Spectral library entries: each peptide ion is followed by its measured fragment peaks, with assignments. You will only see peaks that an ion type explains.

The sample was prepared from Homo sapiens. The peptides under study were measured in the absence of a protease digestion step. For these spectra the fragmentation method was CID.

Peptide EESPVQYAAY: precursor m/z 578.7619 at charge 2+
	m/z 182.0813 | ab 18.0 | assignment y1
	m/z 231.0968 | ab 23.7 | assignment a2
	m/z 253.1172 | ab 7.4 | assignment y2
	m/z 487.2173 | ab 33.1 | assignment y4
	m/z 542.2458 | ab 9.0 | assignment b5
	m/z 615.2771 | ab 10.5 | assignment y5
	m/z 670.3047 | ab 46.9 | assignment b6
	m/z 833.3645 | ab 11.7 | assignment b7
	m/z 904.4062 | ab 38.6 | assignment b8
	m/z 975.4393 | ab 100.0 | assignment b9
Estimated confidence: 0.99

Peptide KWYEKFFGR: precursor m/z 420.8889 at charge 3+
	m/z 232.1396 | ab 15.7 | assignment y2
	m/z 263.6413 | ab 19.5 | assignment y4²⁺
	m/z 298.1541 | ab 8.0 | assignment b2-NH3
	m/z 327.6886 | ab 8.0 | assignment y5²⁺
	m/z 379.2074 | ab 44.6 | assignment y3
	m/z 432.7215 | ab 4.5 | assignment b6-H2O²⁺
	m/z 433.2142 | ab 9.4 | assignment b6-NH3²⁺
	m/z 441.7277 | ab 3.2 | assignment b6²⁺
	m/z 461.2171 | ab 3.5 | assignment b3-NH3
	m/z 473.7413 | ab 26.0 | assignment y7²⁺
	m/z 526.2759 | ab 36.5 | assignment y4
	m/z 558.2686 | ab 10.0 | assignment y8-NH3²⁺
	m/z 566.7806 | ab 100.0 | assignment y8²⁺
	m/z 589.2773 | ab 3.6 | assignment b4-H2O
	m/z 590.2585 | ab 10.6 | assignment b4-NH3
	m/z 607.2877 | ab 7.0 | assignment b4
	m/z 654.3701 | ab 3.6 | assignment y5
	m/z 718.3529 | ab 8.4 | assignment b5-NH3
	m/z 735.3809 | ab 9.9 | assignment b5
	m/z 783.4125 | ab 3.4 | assignment y6
Estimated confidence: 0.99

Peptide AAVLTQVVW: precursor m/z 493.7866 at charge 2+
	m/z 205.0967 | ab 41.0 | assignment y1
	m/z 304.1644 | ab 13.9 | assignment y2
	m/z 355.2332 | ab 13.4 | assignment b4
	m/z 403.2332 | ab 16.7 | assignment y3
	m/z 456.2813 | ab 15.7 | assignment b5
	m/z 531.2899 | ab 28.0 | assignment y4
	m/z 584.3392 | ab 23.5 | assignment b6
	m/z 632.3379 | ab 22.8 | assignment y5
	m/z 683.4076 | ab 15.3 | assignment b7
	m/z 745.4250 | ab 6.3 | assignment y6
	m/z 764.4644 | ab 5.7 | assignment b8-H2O
	m/z 782.4751 | ab 100.0 | assignment b8
Estimated confidence: 0.99

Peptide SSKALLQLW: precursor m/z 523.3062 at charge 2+
	m/z 205.0966 | ab 35.5 | assignment y1
	m/z 242.1492 | ab 1.3 | assignment LQ internal
	m/z 303.1652 | ab 1.6 | assignment b3
	m/z 318.1800 | ab 50.6 | assignment y2
	m/z 355.2340 | ab 1.0 | assignment LLQ internal
	m/z 374.2034 | ab 5.4 | assignment b4
	m/z 421.2593 | ab 10.2 | assignment b8²⁺
	m/z 428.2270 | ab 5.0 | assignment y3-H2O
	m/z 429.2118 | ab 5.3 | assignment y3-NH3
	m/z 446.2383 | ab 25.7 | assignment y3
	m/z 487.2862 | ab 34.6 | assignment b5
	m/z 559.3224 | ab 31.1 | assignment y4
	m/z 600.3704 | ab 38.4 | assignment b6
	m/z 672.4055 | ab 7.9 | assignment y5
	m/z 710.4155 | ab 1.4 | assignment b7-H2O
	m/z 711.4080 | ab 1.5 | assignment b7-NH3
	m/z 728.4284 | ab 66.4 | assignment b7
	m/z 743.4451 | ab 7.3 | assignment y6
	m/z 823.5070 | ab 2.6 | assignment b8-H2O
	m/z 824.4894 | ab 4.1 | assignment b8-NH3
	m/z 841.5120 | ab 100.0 | assignment b8
	m/z 871.5397 | ab 5.6 | assignment y7
Estimated confidence: 0.99